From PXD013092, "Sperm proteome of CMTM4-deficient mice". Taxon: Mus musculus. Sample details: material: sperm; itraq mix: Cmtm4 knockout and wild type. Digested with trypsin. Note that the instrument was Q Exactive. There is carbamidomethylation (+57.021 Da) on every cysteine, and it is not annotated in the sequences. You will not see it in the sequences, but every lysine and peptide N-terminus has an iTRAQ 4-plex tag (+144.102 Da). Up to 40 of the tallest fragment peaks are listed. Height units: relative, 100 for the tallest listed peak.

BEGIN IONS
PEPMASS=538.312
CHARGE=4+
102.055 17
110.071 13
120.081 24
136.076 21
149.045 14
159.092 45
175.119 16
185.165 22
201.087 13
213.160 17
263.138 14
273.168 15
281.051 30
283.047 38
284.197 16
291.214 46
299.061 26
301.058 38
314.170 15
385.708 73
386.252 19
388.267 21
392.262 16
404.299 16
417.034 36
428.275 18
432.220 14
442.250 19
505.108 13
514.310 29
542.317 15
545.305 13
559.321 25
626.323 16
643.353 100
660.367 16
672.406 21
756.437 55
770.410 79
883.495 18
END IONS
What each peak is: 643.353 (b4) | 770.410 (y5) | 385.708 (y5 2+) | 756.437 (b5) | 291.214 (y1) | 514.310 (b3) | 185.165 (int. LV-CO) | 386.252 (b2) | 442.250 (y6 2+) | 428.275 (y2) | 883.495 (y6) | 213.160 (int. LV) | 102.055 (immonium E) | 284.197 (int. AIV) | 626.323 (b4-NH3) | 273.168 (b1) | 314.170 (int. EAI) | 542.317 (y3) | 201.087 (int. EA) | 110.071 (immonium H)
Peptide matches: {"QIQELVEAIVLPMNHK": "firm"}
Modifications: only the fixed ones
Elemental formula: C91[13C]6H164N24[15N]2O26S
Calculated mass: 2149.2173 Da
Intensity explained: 57%
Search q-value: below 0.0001
Protein match: 26S proteasome regulatory subunit 6A (Psmc3, O88685)
Measured neutral mass: 2149.219 Da
Order not fixed by the main ion series: V6-V10, P12-M13